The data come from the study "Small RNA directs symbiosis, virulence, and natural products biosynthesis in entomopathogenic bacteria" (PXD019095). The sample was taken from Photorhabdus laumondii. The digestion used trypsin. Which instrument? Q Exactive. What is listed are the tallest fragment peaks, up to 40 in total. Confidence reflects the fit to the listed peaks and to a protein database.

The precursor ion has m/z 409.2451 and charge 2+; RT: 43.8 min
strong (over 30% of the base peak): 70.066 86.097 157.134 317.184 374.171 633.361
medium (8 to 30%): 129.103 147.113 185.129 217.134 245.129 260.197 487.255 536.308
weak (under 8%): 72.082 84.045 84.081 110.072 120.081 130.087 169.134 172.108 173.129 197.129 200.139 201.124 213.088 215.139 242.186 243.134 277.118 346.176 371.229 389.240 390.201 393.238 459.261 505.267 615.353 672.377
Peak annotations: 70.066 is P immonium, 84.045 is E-H2O immonium, 84.081 is K-NH3 immonium, 86.097 is L/I immonium, 120.081 is F immonium, 129.103 is y1-H2O, 130.087 is y1-NH3, 147.113 is y1, 157.134 is a2, 185.129 is b2, 215.139 is internal EI-CO, 217.134 is internal PF-CO, 242.186 is y2-H2O, 243.134 is internal EI, 245.129 is internal PF, 260.197 is y2, 277.118 is internal FE, 317.184 is y5++, 371.229 is y3-H2O, 374.171 is internal PFE, 389.240 is y3, 390.201 is internal FEI, 487.255 is internal LPFE, 536.308 is y4, 615.353 is y5-H2O, 633.361 is y5
Suggested sequence: ALPFEIK
Match probability: 0.99
Mods: none
Elemental formula: C40H64N8O10
Precursor error: +1.4 ppm
Matched intensity: 95%
Protein: Type II toxin-antitoxin system RelB/DinJ family antitoxin (GPY51_09405, A0A6L9JMS9)